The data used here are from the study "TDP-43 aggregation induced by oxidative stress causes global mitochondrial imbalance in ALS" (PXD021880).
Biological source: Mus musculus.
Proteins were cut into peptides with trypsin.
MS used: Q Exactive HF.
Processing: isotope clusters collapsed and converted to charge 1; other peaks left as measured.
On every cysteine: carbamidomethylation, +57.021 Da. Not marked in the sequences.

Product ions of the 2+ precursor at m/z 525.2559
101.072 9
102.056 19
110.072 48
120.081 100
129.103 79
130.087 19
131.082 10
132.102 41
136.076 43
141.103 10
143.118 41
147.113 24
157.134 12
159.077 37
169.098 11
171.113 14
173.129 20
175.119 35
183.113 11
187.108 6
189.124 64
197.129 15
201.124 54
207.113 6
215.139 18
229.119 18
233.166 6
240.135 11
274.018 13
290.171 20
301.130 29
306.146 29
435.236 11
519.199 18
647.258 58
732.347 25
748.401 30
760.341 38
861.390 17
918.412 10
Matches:
#1 CRSDQLTGL: almost certain
Elemental formula: C41H72N14O16S
Theoretical neutral mass: 1048.4971 Da
Error: +0.1 ppm
Backbone bonds with an ion: 5 of 8
Species: Mus musculus
Precursor neutral mass: 1048.497 Da
Fragment ions: 132.102 [y1 +L]; 189.124 [y2 +G]; 290.171 [y3 +T]; 519.199 [b4]; 647.258 [b5 +Q]; 760.341 [b6 +L]; 861.390 [b7 +T]; 918.412 [b8 +G]; 171.113 [y2-H2O]; 732.347 [a6]; 101.072 [Q immonium]